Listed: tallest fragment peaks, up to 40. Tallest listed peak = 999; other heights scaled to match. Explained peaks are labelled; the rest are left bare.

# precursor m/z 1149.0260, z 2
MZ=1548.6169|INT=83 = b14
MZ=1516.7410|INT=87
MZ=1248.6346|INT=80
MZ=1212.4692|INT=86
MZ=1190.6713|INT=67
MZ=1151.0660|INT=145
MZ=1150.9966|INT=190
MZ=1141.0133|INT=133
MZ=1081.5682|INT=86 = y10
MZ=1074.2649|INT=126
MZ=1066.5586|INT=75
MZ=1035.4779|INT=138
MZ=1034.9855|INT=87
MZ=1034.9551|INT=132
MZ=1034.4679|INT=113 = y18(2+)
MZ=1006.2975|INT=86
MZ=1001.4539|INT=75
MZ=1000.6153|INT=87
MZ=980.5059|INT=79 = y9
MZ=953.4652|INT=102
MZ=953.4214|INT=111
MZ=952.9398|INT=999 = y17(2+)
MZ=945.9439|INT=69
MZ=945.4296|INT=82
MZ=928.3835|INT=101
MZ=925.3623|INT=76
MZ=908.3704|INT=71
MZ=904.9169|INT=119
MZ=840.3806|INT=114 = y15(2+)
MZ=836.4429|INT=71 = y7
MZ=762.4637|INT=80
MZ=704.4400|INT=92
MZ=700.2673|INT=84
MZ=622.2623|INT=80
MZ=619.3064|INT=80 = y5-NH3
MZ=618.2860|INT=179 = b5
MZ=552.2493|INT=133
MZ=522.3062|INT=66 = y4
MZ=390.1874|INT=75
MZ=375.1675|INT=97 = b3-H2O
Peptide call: TQYPQYSC[Carbamidomethyl]STTGSSLNAIYR
Match confidence: 0.90
Elemental formula: C98H149N27O35S
Mass error: -2.4 ppm
Backbone bonds with an ion: 8 of 19
From protein: Ferrochelatase, mitochondrial (FECH, P22830)
Organism: Homo sapiens
Observed mass: 2296.037 Da
Peptide ends: one end was not made by the enzyme
Stretches of unproven order: T1-Q2, P4-Q5, Y6-T10, G12-S13, L15-N16, A17-R20

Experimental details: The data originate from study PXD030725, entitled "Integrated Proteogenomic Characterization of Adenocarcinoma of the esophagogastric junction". The biological source of the sample is Homo sapiens. Conditions of this sample: material: esophagogastric junction tissue. The protein sample was treated with trypsin for digestion. Acquisition was done on autoflex.